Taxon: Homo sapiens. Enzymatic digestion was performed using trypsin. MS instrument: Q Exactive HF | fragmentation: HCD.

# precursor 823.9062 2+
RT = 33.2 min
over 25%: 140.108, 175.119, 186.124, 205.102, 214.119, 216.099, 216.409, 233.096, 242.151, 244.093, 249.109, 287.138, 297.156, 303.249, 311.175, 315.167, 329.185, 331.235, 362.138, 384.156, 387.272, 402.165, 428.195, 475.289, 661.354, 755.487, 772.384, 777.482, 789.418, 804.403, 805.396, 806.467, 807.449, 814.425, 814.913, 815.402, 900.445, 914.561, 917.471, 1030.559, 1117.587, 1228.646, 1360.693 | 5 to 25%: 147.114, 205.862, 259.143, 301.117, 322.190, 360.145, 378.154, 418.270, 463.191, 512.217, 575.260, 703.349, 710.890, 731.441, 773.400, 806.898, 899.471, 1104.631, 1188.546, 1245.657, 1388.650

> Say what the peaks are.
- 661.354: y6
- 1117.587: y10
- 216.099: b3
- 815.402: precursor-NH3^2
- 917.471: y8
- 900.445: y8-NH3
- 475.289: y4
- 772.384: y7-NH3
- 1030.559: y9
- 814.913: precursor-H2O^2
- 789.418: y7
- 402.165: b5
- 244.093: internal GAD
- 331.235: y2
- 1228.646: y11-NH3
- 329.185: internal QSL
- 384.156: b5-H2O
- 287.138: b4
- 311.175: internal QSL-H2O
- 1360.693: y12
- 259.143: a4
- 301.117: internal GGAD
- 1245.657: y11
- 899.471: y8-H2O
- 418.270: y3
- 512.217: b6-H2O
- 147.114: y1

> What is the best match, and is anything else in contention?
{"TGGADQSLQQGEGSK[Propionyl]K": "90%"}

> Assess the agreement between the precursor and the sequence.
m/z (calc) = 823.9026; error = +4.3 ppm.

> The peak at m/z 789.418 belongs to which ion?
mz=789.418; ion=y7; description=the last 7 residues (QGEGSKK), charge 1+